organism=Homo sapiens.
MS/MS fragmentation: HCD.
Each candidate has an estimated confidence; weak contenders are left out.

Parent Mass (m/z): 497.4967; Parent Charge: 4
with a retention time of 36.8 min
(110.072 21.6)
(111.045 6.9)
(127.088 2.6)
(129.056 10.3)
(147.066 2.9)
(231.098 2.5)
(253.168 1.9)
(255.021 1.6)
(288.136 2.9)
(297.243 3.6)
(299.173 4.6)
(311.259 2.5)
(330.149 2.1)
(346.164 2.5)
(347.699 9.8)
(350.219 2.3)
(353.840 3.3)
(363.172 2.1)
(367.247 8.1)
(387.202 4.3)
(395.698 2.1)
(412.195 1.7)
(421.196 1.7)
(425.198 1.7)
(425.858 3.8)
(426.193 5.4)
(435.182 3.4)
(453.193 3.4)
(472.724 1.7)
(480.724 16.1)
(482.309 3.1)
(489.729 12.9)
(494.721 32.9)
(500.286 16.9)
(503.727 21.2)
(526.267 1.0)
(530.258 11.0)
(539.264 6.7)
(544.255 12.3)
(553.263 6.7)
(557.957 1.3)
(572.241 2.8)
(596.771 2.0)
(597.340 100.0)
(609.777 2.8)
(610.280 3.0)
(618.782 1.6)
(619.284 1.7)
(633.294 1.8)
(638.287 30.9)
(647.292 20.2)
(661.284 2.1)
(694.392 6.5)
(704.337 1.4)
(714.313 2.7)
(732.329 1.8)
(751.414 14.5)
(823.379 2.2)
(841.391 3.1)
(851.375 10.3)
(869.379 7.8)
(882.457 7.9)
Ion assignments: 110.072 is imm H, 231.098 is y2, 288.136 is a2, 299.173 is y5++, 346.164 is internal HHA, 347.699 is y6++, 367.247 is internal PLR, 387.202 is y3, 425.198 is a3, 426.193 is b7-H2O++, 435.182 is b3-H2O, 453.193 is b3, 494.721 is b8-H2O++, 500.286 is y4, 503.727 is b8++, 544.255 is b9-H2O++, 553.263 is b9++, 557.957 is y15+++, 572.241 is b4-H2O, 597.340 is y5, 609.777 is b10-H2O++, 610.280 is b10-H2O++ M+1, 618.782 is b10++, 619.284 is b10++ M+1, 633.294 is a5, 638.287 is b11-H2O++, 647.292 is b11++, 661.284 is b5, 694.392 is y6, 714.313 is b6-H2O, 732.329 is b6, 751.414 is y7, 841.391 is a7, 851.375 is b7-H2O, 869.379 is b7, 882.457 is y8
First choice: EWHHAAHHVMGPPLRPD - 0.99
Mass error: +7.3 ppm | Share of listed intensity explained: 78% | From protein: Dihydropyrimidinase (DPYS, Q14117) | Residues: 288-304 | Protein's organism: Homo sapiens